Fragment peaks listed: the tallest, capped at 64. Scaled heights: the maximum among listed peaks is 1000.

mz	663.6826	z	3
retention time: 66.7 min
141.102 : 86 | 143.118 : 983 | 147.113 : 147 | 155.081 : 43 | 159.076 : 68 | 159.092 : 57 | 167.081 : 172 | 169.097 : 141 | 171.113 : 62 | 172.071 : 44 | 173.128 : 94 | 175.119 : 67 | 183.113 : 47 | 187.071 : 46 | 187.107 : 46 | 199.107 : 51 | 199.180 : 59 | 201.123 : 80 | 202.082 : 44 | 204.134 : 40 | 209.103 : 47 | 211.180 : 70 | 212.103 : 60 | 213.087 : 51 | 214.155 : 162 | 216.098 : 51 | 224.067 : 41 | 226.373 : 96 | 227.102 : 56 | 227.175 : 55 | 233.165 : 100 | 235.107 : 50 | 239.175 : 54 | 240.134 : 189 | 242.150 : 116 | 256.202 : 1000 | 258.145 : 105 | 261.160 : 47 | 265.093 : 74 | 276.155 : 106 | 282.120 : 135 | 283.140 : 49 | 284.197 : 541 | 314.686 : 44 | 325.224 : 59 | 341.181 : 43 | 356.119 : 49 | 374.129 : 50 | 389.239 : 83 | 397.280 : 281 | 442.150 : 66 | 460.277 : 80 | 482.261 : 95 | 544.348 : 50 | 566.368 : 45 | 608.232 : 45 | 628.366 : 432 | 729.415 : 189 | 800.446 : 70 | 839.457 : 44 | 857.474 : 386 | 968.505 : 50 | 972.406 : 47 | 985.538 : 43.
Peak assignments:
147.113: y1
276.155: y2
389.239: y3
460.277: y4
628.366: y6
314.686: y6++
729.415: y7
800.446: y8
857.474: y9
985.538: y10
171.113: b1
284.197: b2
397.280: b3
544.348: b4
258.145: y2-H2O
839.457: y9-H2O
968.505: y10-NH3
143.118: a1
256.202: a2
141.102: int(PA-CO)
169.097: int(PA)
172.071: int(GN)
199.107: int(TP)
199.180: int(LL-CO)
202.082: int(NS)
216.098: int(SQ)
227.175: int(LL)
233.165: int(LF-CO)
235.107: int(FS)
240.134: int(PAA)
261.160: int(LF)
341.181: int(ATPA)
374.129: int(SDGN)
482.261: int(PAAIE)
Likeliest peptide: (cam)-LLLFSDGNSQGATPAAIEK
Confidence: strong
PTMs: carbamidomethylation on the N-terminus; Calculated mass: 1988.0215 Da; Error: +2.3 ppm; Explained intensity: 74%; Backbone bonds with an ion: 13 of 18; Taxon: Homo sapiens; Neutral mass: 1988.026 Da

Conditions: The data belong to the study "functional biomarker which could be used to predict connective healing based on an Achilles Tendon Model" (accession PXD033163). The origin of the sample is Homo sapiens. The digest was prepared with trypsin. Fragment ions were generated by HCD.